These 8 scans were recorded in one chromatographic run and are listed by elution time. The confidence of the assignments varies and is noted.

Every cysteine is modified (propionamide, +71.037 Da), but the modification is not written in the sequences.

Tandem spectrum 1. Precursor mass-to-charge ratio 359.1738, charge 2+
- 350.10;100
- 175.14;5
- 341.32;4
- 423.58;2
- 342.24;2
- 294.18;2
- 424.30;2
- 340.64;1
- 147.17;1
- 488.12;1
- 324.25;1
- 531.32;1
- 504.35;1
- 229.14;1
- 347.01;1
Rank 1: unknown

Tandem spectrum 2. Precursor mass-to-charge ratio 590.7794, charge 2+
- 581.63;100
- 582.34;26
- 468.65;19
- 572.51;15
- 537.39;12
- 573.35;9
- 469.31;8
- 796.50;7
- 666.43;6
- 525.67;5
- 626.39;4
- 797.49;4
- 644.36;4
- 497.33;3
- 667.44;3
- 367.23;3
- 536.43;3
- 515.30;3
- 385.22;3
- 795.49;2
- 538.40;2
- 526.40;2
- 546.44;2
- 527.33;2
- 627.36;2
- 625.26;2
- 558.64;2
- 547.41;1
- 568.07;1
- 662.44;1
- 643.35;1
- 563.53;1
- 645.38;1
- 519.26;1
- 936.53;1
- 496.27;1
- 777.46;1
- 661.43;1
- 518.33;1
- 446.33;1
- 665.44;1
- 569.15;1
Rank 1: no peptide assigned

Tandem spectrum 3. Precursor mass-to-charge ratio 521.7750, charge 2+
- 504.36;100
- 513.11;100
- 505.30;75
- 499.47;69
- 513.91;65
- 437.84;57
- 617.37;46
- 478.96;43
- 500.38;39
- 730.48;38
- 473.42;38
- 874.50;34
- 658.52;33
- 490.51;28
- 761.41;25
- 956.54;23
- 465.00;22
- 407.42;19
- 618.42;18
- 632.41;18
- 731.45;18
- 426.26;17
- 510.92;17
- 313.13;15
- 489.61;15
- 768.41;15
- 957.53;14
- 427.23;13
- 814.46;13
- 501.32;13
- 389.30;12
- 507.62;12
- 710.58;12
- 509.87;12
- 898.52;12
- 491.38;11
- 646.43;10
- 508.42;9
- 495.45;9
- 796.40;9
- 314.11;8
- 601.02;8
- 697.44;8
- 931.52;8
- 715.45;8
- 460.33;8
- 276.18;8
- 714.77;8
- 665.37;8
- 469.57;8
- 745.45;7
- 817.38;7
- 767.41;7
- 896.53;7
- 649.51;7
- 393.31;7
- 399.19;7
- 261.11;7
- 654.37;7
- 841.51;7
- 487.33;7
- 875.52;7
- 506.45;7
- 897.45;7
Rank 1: no peptide assigned

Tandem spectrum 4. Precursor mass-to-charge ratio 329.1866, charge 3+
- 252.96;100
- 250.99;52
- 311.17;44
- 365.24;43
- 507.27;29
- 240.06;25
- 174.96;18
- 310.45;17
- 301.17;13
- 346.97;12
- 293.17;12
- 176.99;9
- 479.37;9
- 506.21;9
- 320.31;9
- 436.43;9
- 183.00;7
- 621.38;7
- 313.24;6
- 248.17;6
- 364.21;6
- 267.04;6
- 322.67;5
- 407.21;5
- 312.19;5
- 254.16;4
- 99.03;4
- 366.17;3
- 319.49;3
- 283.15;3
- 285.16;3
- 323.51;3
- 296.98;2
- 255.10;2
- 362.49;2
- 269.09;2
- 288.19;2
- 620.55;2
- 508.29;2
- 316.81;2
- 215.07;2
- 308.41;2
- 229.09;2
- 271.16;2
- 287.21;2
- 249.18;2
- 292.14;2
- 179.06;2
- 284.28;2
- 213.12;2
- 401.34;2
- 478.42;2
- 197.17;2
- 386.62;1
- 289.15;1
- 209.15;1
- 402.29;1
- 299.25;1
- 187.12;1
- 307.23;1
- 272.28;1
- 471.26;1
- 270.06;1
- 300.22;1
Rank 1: unassigned

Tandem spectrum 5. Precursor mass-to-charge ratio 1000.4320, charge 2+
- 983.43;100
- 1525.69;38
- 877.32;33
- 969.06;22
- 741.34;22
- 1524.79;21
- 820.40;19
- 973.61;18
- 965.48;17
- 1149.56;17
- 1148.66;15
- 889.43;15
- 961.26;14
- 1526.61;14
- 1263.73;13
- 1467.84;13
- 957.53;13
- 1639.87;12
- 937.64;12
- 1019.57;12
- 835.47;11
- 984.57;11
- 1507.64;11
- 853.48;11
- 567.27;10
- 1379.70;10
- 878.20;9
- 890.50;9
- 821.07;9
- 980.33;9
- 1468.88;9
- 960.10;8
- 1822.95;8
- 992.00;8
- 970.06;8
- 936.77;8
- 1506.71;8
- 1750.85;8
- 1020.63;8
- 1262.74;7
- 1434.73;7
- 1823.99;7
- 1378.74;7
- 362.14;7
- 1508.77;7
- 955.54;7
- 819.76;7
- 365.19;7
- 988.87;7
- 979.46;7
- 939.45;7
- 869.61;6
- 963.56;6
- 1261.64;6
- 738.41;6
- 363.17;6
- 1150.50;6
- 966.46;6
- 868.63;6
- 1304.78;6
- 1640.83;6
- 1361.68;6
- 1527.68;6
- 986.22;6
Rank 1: none found

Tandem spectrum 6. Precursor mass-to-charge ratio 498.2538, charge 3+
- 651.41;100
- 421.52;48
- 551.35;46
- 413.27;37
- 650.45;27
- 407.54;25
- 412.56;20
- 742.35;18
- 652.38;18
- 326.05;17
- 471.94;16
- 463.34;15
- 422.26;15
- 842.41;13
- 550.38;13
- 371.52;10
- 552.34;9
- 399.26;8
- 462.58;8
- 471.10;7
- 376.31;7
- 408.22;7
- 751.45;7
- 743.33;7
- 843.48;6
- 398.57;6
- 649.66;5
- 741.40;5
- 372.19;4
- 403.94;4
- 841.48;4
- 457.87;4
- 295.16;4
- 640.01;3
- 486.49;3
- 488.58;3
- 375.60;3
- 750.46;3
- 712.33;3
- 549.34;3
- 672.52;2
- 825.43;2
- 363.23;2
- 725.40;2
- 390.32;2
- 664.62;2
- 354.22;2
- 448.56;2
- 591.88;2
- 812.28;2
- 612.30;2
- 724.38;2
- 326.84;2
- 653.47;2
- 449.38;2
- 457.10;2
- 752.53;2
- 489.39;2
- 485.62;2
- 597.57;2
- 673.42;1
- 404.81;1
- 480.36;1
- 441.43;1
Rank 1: unidentified

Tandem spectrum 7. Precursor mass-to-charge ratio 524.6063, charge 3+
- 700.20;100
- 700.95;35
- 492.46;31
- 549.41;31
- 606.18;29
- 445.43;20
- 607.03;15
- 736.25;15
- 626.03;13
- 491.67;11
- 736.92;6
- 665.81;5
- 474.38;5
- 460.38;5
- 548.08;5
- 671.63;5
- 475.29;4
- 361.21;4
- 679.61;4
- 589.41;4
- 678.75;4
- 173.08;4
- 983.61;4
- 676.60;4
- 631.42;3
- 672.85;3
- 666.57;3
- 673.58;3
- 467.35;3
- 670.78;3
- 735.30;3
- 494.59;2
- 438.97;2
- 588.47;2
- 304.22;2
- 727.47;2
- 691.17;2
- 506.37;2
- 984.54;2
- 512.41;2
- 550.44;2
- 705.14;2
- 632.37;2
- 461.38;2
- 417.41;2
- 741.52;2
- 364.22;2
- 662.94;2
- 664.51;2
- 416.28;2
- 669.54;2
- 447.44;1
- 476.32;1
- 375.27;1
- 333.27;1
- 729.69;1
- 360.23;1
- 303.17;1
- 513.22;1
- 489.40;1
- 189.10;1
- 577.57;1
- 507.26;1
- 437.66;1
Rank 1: YGTPPHAGLAFGLDR (0.30); else none of these (0.70)
Ion assignments: 626.03: y12²⁺ | 676.60: y13²⁺ | 589.41: y5-H2O | 445.43: y13-H2O³⁺

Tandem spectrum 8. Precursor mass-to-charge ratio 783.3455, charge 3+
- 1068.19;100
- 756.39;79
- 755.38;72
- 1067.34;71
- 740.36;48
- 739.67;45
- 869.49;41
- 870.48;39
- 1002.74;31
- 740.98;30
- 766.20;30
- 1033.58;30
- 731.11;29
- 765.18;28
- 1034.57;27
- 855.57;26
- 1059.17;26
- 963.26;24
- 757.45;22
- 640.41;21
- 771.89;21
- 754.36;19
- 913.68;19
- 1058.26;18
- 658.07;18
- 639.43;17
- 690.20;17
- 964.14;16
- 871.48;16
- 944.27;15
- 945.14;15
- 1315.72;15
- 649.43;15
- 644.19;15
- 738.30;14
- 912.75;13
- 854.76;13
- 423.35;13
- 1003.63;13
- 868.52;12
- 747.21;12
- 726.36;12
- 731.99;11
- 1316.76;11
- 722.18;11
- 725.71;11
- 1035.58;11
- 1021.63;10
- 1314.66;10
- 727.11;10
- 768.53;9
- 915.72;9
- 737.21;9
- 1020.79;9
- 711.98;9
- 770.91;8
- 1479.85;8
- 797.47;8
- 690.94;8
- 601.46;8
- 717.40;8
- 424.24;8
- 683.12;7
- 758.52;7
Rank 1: unassigned

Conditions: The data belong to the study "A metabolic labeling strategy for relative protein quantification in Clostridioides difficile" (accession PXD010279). Origin (species): Clostridioides difficile 630. Sample details: strain: 630Δerm; material: cells; extract: cytosolic protein fraction; medium: brain heart infusion (BHI) complex medium; time: late exponential phase; internal standard: 15N-labelled cells grown on 15N-CDCM. Digestion was done with trypsin. The measurements used LTQ Orbitrap Velos as the mass spectrometer and CID for fragmentation. Fragment tolerance: 0.5 m/z.